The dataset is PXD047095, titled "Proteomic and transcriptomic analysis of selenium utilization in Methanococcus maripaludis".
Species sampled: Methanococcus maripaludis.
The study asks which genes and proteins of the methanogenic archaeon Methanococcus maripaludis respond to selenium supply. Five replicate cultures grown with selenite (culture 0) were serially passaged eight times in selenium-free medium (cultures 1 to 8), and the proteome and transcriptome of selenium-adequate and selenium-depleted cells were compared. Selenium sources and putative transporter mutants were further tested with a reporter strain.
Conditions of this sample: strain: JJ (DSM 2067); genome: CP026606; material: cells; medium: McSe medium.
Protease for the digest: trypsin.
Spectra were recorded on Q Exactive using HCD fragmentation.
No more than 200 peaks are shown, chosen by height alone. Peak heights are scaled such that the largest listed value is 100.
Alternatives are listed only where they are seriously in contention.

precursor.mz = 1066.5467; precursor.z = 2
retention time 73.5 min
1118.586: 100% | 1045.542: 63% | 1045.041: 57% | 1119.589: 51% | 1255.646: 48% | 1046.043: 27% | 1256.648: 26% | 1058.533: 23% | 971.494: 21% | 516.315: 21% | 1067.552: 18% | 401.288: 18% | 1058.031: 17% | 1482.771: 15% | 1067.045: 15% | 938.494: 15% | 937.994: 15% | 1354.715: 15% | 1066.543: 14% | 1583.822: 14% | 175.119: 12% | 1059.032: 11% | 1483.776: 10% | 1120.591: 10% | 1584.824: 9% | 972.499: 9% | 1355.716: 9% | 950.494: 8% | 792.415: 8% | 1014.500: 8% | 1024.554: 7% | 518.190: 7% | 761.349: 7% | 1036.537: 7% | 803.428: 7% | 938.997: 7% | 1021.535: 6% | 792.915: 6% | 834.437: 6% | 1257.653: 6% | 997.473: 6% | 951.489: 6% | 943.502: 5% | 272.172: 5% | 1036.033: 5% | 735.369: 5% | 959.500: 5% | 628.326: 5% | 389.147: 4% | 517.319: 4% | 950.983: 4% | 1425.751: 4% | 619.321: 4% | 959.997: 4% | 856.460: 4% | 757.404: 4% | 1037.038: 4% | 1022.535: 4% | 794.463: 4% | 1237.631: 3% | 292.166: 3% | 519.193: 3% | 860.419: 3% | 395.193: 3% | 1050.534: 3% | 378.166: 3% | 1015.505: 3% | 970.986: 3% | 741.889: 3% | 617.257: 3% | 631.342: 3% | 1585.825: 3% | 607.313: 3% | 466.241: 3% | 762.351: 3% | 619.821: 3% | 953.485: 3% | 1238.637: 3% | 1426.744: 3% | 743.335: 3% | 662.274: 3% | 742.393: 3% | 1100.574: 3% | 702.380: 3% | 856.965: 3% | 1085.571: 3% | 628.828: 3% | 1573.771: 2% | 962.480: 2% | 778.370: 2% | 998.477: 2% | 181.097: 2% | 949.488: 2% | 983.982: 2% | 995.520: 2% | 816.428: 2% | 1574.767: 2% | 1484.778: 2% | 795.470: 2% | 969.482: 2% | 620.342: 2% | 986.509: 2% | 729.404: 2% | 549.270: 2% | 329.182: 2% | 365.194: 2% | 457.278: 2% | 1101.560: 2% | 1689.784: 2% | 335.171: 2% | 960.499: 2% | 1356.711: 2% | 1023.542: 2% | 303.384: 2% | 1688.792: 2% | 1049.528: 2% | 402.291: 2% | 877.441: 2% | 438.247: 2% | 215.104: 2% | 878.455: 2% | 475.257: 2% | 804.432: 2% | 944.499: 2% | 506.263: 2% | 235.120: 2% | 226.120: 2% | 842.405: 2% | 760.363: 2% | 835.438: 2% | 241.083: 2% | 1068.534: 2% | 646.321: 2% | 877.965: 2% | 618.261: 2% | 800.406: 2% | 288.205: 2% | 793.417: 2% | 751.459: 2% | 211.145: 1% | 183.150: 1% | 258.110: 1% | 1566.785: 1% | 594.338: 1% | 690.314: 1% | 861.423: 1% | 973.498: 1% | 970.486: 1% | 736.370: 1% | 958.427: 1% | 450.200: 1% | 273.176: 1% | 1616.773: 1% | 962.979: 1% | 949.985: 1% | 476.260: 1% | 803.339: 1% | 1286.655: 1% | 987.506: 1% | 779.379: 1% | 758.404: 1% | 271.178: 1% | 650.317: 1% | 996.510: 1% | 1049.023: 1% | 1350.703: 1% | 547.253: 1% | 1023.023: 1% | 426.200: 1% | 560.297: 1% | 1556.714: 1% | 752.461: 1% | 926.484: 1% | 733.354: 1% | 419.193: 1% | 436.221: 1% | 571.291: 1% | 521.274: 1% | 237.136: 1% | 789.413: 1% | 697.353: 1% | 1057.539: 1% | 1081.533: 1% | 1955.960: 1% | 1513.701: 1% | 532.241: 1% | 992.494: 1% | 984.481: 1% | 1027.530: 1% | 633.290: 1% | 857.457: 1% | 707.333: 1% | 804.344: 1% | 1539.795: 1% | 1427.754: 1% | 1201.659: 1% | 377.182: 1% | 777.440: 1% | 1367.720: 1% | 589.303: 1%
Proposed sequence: VDYK[Carbamyl]TGAVHPAFTADDLIR, high
Monoisotopic mass: 2131.0698 Da
Mass error: +4.2 ppm
Matched intensity: 60%
Cleavages seen: 17 of 18
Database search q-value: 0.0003
Protein match: Glutamyl-tRNA(Gln) amidotransferase subunit D (gatD, P61400)
Protein positions: 89-107
Precursor neutral mass: 2131.079 Da
Ion assignments: 175.119 (y1) | 288.205 (y2) | 401.288 (y3) | 516.315 (y4) | 631.342 (y5) | 702.380 (y6) | 803.428 (y7) | 950.494 (y8) | 1021.535 (y9) | 1118.586 (y10) | 1255.646 (y11) | 628.326 (y11++) | 1354.715 (y12) | 1425.751 (y13) | 1482.771 (y14) | 741.889 (y14++) | 1583.822 (y15) | 792.415 (y15++) | 877.965 (y16++) | 959.500 (y17++) | 215.104 (b2) | 378.166 (b3) | 549.270 (b4) | 650.317 (b5) | 707.333 (b6) | 778.370 (b7) | 877.441 (b8) | 1014.500 (b9) | 1616.773 (b15) | 271.178 (y2-NH3) | 1100.574 (y10-H2O) | 1101.560 (y10-NH3) | 1237.631 (y11-H2O) | 619.321 (y11-H2O++) | 1566.785 (y15-NH3) | 950.983 (y17-NH3++) | 532.241 (b4-NH3) | 633.290 (b5-NH3) | 690.314 (b6-NH3) | 760.363 (b7-H2O) | 761.349 (b7-NH3) | 860.419 (b8-NH3) | 997.473 (b9-NH3) | 521.274 (a4) | 986.509 (a9) | 1057.539 (prec-H2O++) | 1058.031 (prec-NH3++) | 1066.543 (prec++) | 235.120 (int. HP) | 237.136 (int. VH) | 329.182 (int. TGAV) | 335.171 (int. YK[Carbamyl]) | 365.194 (int. GAVH) | 436.221 (int. YK[Carbamyl]T) | 450.200 (int. DYK[Carbamyl]) | 402.291 (y3 isotope) | 517.319 (y4 isotope) | 619.821 (y11-H2O++ isotope) | 628.828 (y11++ isotope) | 742.393 (y14++ isotope) | 762.351 (b7-NH3 isotope) | 779.379 (b7 isotope) | 792.915 (y15++ isotope) | 793.417 (y15++ 2nd isotope) | 804.432 (y7 isotope) | 861.423 (b8-NH3 isotope) | 951.489 (y17-NH3++ isotope) | 959.997 (y17++ isotope) | 960.499 (y17++ 2nd isotope) | 987.506 (a9 isotope) | 998.477 (b9-NH3 isotope) | 1015.505 (b9 isotope) | 1022.535 (y9 isotope) | 1023.542 (y9 2nd isotope) | 1058.533 (prec-NH3++ isotope) | 1059.032 (prec-NH3++ 2nd isotope) | 1067.045 (prec++ isotope) | 1067.552 (prec++ 2nd isotope) | 1119.589 (y10 isotope) | 1120.591 (y10 2nd isotope) | 1238.637 (y11-H2O isotope) | 1256.648 (y11 isotope) | 1257.653 (y11 2nd isotope) | 1355.716 (y12 isotope) | 1356.711 (y12 2nd isotope) | 1426.744 (y13 isotope) | 1427.754 (y13 2nd isotope) | 1483.776 (y14 isotope) | 1484.778 (y14 2nd isotope) | 1584.824 (y15 isotope) | 1585.825 (y15 2nd isotope)